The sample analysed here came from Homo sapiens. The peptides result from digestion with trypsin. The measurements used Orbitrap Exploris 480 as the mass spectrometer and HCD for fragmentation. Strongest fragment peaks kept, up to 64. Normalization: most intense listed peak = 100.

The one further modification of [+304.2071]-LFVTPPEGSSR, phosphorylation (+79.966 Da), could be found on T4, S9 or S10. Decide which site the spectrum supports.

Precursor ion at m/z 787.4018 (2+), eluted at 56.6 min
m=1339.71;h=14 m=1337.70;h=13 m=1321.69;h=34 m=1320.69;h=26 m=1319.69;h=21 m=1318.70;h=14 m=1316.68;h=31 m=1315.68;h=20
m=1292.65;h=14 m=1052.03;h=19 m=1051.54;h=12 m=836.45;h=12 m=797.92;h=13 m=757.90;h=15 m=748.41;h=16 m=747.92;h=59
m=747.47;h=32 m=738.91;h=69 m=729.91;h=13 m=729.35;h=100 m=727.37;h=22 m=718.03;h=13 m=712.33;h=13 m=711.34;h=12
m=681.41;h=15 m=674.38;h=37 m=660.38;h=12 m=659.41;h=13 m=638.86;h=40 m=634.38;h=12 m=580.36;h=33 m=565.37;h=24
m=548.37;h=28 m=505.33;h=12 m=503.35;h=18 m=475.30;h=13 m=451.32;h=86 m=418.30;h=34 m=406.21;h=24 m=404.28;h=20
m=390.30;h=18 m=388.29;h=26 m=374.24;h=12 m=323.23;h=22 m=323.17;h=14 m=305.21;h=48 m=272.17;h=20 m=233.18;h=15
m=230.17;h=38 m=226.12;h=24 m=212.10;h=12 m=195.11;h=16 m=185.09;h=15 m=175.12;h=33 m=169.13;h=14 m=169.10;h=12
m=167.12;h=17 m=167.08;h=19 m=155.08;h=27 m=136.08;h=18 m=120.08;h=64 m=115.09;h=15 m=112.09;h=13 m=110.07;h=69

The modification is on T4: [+304.2071]-LFVT[+79.9663]PPEGSSR. Localization to T4 is in line with y4 at 406.21 and y7 at 729.35; localization to S9 is not. The observation of y4 at 406.21 and y7 at 729.35 is consistent with T4 and inconsistent with S10.

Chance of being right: 0.99
Peak annotations:
imm R-NH3 112.09
imm F 120.08
y1 175.12
cleaved tag 305.21
a1 390.30
y4 406.21
b1 418.30
b2 565.37
y7-H2O 711.34
y7-NH3 712.33
y7 729.35
b4-H3PO4 747.47